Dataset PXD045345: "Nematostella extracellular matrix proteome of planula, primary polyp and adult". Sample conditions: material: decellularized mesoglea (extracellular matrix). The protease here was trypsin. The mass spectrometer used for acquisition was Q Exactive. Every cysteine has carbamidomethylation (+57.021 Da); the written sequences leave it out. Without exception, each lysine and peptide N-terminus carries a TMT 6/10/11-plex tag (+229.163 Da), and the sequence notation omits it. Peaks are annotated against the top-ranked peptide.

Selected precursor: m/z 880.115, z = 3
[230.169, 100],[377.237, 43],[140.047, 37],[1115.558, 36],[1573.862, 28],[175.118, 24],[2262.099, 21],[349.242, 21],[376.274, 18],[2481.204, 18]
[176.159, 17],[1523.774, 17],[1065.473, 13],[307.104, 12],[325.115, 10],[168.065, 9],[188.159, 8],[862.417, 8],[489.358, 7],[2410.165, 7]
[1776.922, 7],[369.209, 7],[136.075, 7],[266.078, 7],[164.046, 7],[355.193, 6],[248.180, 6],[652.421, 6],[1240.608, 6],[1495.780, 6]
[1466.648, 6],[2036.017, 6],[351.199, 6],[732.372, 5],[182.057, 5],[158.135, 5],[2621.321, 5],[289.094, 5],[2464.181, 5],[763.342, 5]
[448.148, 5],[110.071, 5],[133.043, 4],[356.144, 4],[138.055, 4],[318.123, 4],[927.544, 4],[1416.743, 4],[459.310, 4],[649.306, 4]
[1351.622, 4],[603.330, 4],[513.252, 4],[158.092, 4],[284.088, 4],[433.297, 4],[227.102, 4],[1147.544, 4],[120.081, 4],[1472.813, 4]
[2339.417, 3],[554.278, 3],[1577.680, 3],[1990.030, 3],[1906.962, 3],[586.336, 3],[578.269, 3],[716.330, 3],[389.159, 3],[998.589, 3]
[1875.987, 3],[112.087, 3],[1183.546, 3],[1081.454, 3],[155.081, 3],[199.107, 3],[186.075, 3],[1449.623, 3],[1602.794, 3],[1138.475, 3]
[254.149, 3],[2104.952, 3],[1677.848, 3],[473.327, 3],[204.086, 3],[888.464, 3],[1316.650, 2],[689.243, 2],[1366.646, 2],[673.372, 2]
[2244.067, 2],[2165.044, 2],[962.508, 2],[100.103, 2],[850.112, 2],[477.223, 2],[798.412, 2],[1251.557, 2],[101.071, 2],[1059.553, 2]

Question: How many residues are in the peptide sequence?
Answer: A total of 20 residues.

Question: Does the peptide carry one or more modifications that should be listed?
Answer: No, nothing to report.

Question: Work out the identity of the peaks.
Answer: y1 175.118, y4 477.223, y5 578.269, y6 649.306, y7 763.342, y8 862.417, y11 1115.558, y12 1472.813, y13 1573.862, y15^2+ 888.464, y16 1906.962, y17 2036.017, y18 2165.044, y19 2262.099, b1 377.237, b3 603.330, b4 732.372, b7 1065.473, b9 1523.774, b11 1677.848, b12 1776.922, b13 1875.987, b14 1990.030, y1-NH3 158.092, y2-NH3 318.123, y3-NH3 389.159, a1 349.242, a9 1495.780, internal-PGV 254.149, internal-PEE 356.144, internal-PEEMSD 689.243, immonium R-NH3 112.087, immonium F 120.081, immonium C(cam) 133.043, intact tag 230.169

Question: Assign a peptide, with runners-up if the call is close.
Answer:
#1 FPEEMSDTKPGVVNATAACR (prob. 0.99)

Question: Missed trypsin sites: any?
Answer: The peptide contains none.